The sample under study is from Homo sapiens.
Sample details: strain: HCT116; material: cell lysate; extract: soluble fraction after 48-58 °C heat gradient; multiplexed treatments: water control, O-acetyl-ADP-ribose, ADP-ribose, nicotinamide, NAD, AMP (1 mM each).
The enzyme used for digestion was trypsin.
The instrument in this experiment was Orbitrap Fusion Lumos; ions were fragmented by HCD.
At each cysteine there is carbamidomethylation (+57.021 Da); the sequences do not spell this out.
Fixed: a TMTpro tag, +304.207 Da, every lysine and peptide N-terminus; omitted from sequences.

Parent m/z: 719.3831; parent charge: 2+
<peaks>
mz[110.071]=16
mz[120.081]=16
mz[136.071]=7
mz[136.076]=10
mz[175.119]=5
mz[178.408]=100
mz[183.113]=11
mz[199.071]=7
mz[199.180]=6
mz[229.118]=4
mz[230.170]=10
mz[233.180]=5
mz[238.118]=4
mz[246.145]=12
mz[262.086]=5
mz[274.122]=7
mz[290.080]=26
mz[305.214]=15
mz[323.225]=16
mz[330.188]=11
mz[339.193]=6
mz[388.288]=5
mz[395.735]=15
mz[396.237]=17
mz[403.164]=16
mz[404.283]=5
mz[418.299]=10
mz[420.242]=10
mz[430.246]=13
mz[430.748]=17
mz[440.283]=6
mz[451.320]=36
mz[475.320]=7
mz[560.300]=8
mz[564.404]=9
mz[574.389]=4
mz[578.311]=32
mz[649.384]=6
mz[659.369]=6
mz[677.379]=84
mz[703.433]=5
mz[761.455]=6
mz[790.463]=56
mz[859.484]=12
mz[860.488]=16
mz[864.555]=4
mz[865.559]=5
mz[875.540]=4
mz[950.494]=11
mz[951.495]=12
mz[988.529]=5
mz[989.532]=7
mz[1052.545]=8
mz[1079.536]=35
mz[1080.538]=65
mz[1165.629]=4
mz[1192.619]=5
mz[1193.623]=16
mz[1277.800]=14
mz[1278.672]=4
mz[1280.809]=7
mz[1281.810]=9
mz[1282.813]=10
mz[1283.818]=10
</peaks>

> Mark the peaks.
229.118 -> y2-NH3, 246.145 -> y2, 305.214 -> tag ion, 403.164 -> internal LCE, 420.242 -> b1, 560.300 -> b3-H2O, 578.311 -> b3, 649.384 -> a4, 659.369 -> b4-H2O, 677.379 -> b4, 790.463 -> b5, 950.494 -> b6, 951.495 -> b6 13C, 1079.536 -> b7, 1192.619 -> b8

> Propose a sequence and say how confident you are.
DGTVLCELIN
Certainty: near certain, 99%

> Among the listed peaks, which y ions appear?
y2.

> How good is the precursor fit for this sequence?
Calculated m/z 719.3826 implies an error of +0.7 ppm.

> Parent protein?
Transgelin-2 (TAGLN2, P37802), residues 58 to 67.

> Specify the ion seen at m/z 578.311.
The peak at m/z 578.311 is assigned to b3, which represents the first 3 residues (DGT), charge 1+.